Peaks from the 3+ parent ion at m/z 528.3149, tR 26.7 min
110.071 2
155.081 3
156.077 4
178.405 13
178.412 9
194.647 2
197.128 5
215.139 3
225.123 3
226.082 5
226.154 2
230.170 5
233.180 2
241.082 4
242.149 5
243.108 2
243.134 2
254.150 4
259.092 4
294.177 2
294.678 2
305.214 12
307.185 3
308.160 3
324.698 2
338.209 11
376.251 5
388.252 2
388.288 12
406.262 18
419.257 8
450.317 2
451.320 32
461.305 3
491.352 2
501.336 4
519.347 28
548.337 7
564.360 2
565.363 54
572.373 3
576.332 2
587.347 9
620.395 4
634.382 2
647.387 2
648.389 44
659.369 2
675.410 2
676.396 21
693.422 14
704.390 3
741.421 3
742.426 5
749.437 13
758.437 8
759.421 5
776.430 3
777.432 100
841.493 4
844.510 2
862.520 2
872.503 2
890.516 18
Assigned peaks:
215.139  int. IE-CO
225.123  int. IE-H2O
241.082  int. EE-H2O
242.149  int. LQ
243.108  int. QN
243.134  int. IE
259.092  int. EE
305.214  intact tag
406.262  b1
451.320  y1
491.352  a2
501.336  b2-H2O
519.347  b2
548.337  y2-NH3
565.363  y2
620.395  a3
648.389  b3
675.410  y3-H2O
676.396  y3-NH3
693.422  y3
749.437  a4
759.421  b4-H2O
777.432  b4
862.520  a5
872.503  b5-H2O
890.516  b5
Candidate: [TMTpro]-TIEELQNK[TMTpro]
Certainty: 99%
PTMs: a TMTpro tag on the N-terminus and a TMTpro tag on K8 | Chemical formula: C57[13C]14H121N13[15N]4O22 | Error: +0.3 ppm | Bond coverage: 7 of 7 | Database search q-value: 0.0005 | Source protein: Keratin, type I cytoskeletal 17 (KRT17, Q04695) | Residues: 137-144 | Taxon: Homo sapiens

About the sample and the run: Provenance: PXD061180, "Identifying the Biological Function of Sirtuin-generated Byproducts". The sample material stems from Homo sapiens. Experimental condition: strain: HCT116; material: cell lysate; extract: soluble fraction after 48-58 °C heat gradient; multiplexed treatments: water control, O-acetyl-ADP-ribose, ADP-ribose, nicotinamide, NAD, AMP (1 mM each). Digestion protease: trypsin. Acquired on Orbitrap Fusion Lumos with HCD.